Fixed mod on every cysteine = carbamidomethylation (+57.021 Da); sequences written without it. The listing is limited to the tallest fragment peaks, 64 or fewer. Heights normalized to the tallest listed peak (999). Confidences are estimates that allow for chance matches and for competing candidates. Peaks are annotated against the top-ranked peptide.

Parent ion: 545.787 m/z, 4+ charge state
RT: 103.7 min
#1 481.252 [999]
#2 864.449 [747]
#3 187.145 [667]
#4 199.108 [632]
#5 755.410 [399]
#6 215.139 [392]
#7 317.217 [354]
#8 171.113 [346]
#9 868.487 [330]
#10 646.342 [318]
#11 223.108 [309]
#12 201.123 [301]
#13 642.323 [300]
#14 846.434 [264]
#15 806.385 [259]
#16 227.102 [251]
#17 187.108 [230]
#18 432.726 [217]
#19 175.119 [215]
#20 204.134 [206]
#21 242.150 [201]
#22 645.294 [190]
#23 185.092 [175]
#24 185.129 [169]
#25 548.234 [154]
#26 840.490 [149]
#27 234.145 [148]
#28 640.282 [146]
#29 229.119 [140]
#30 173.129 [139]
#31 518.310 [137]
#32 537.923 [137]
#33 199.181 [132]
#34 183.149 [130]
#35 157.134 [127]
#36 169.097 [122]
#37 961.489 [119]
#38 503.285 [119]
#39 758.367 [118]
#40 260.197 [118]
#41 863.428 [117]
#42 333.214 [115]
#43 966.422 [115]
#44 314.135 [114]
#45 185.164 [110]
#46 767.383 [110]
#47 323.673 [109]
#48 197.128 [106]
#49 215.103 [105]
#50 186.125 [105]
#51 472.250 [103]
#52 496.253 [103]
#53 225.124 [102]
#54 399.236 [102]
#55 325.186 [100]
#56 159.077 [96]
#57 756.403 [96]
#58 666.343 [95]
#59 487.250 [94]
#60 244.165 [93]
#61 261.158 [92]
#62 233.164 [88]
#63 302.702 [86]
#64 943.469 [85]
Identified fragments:
* 234.145 = y(2) +SK
* 333.214 = y(3) +V
* 646.342 = y(6) +PTD
* 323.673 = y(6)++
* 806.385 = y(14)++
* 537.923 = y(14)+++
* 242.150 = b(2) +IQ
* 840.490 = b(8)
* 961.489 = y(17)-NH3++
* 225.124 = b(2)-NH3
* 325.186 = b(3)-H2O
Candidate: IQTILPSSHCIFHPTDVSK (prob. 90%)
Modifications: only the fixed ones; Chemical formula: C97H154N26O29S; Theoretical neutral mass: 2179.1096 Da; Bonds covered: 6 of 18; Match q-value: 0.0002; Protein's organism: Caenorhabditis elegans

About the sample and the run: The study covers Caenorhabditis elegans and Homo sapiens. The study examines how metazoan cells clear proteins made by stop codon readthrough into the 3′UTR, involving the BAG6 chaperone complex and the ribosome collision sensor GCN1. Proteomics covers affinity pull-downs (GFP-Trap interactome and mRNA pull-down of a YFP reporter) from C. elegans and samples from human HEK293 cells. The digesting enzyme was trypsin. MS instrument: Q Exactive HF | fragmentation: HCD.